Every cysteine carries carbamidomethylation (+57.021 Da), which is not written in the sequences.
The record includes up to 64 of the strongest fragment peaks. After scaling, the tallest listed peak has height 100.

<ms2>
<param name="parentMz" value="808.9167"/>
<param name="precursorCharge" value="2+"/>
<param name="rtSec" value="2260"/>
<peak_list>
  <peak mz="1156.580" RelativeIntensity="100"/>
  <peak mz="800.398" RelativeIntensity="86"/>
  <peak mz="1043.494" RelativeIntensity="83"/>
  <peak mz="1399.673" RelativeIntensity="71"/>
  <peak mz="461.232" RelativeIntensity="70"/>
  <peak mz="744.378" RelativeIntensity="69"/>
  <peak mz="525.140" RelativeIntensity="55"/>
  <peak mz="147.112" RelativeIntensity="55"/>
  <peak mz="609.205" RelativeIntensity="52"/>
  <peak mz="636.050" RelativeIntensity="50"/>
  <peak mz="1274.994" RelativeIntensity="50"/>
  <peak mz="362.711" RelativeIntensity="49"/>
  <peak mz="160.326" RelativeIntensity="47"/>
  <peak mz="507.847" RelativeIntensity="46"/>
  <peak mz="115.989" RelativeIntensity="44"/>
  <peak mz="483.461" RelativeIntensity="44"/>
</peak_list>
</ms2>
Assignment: EARQESQTLIENAK
How sure: highly likely
Mods: none
Error: +1.4 ppm
Share of listed intensity explained: 55%
Bond coverage: 5 of 13
Taxon: Bacillus atrophaeus
Observed mass: 1615.819 Da
Residues the ladder does not order: A2-L9, E11-N12
Annotation:
b10 1156.58
p-NH3^2 800.40
b9 1043.49
b12 1399.67
y4 461.23
y13^2 744.38
y1 147.11

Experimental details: Source species: Bacillus atrophaeus ATCC 9372. Recorded for this sample: strain: ATCC 9372; material: spores; extract: SDS-PAGE single band, trypsin digest. Digested with trypsin. Data were collected on Q Exactive HF.